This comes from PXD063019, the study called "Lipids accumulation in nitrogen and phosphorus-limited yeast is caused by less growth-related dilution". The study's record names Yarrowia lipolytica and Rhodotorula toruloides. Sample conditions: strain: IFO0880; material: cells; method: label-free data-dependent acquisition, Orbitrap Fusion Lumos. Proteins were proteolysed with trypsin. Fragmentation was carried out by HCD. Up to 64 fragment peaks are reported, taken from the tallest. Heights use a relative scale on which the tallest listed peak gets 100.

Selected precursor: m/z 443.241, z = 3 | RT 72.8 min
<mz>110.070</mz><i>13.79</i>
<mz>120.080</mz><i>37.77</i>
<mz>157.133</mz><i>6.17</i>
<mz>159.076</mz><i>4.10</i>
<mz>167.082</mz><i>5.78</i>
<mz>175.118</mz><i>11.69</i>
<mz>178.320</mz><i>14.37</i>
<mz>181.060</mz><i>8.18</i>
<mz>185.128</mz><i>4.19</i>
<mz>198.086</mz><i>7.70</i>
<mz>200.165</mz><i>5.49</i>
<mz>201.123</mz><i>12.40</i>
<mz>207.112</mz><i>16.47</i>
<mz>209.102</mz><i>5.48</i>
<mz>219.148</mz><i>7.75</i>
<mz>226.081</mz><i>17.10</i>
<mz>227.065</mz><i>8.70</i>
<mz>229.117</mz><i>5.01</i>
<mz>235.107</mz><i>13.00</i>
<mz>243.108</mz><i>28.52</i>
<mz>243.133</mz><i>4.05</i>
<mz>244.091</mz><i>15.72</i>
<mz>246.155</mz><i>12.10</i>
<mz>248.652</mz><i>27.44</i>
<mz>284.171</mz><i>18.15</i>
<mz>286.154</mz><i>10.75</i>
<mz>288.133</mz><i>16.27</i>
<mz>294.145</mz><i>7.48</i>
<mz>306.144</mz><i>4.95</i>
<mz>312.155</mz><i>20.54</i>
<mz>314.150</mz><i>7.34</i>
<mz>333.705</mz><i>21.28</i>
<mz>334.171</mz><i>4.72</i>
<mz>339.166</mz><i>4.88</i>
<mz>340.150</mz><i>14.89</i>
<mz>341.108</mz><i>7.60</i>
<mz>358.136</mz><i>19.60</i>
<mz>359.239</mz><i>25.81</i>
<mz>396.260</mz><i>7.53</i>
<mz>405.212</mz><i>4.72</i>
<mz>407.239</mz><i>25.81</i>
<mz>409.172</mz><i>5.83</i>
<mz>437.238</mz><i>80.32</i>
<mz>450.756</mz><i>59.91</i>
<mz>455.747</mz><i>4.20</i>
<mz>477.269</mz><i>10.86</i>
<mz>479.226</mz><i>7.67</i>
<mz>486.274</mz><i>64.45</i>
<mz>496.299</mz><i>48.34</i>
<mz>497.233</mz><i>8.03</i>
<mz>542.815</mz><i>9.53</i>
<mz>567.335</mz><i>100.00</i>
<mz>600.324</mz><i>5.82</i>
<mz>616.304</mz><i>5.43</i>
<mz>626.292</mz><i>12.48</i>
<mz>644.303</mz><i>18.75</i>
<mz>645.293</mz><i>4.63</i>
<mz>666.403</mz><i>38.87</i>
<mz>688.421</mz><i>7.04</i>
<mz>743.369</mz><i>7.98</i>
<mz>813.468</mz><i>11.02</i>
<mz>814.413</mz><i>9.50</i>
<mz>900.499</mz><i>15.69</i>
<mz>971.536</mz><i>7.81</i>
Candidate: QDIASFVAHLAR - confident
Modified residues: none
Backbone bonds with an ion: 11 of 11
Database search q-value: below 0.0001
Measured neutral mass: 1326.701 Da
Termini: one end was not made by the enzyme
Fragment ions:
- y5, 567.34
- precursor-H2O(3+), 437.24
- y9(2+), 486.27
- y8(2+), 450.76
- y4, 496.30
- y6, 666.40
- F immonium, 120.08
- y4(2+), 248.65
- y3, 359.24
- y7(2+), 407.24
- y6(2+), 333.71
- b6-H2O, 644.30
- y5(2+), 284.17
- b2-H2O, 226.08
- internal SF-CO, 207.11
- internal ASF-H2O, 288.13
- b2, 244.09
- y8, 900.50
- b3-NH3, 340.15
- H immonium, 110.07
- internal SF, 235.11
- internal DI-CO, 201.12
- y2, 246.16
- y1, 175.12
- y7, 813.47
- y9-H2O(2+), 477.27
- y10(2+), 542.82
- b8-H2O, 814.41
- b2-NH3, 227.07
- b5-H2O, 497.23
- b7-H2O, 743.37
- y9, 971.54
- internal IA-CO, 157.13
- y11(2+), 600.32
- internal AH, 209.10
- internal DI, 229.12
- internal ASF, 306.14
- b3-H2O, 339.17
- internal ASFV, 405.21
- internal IA, 185.13
- internal AS, 159.08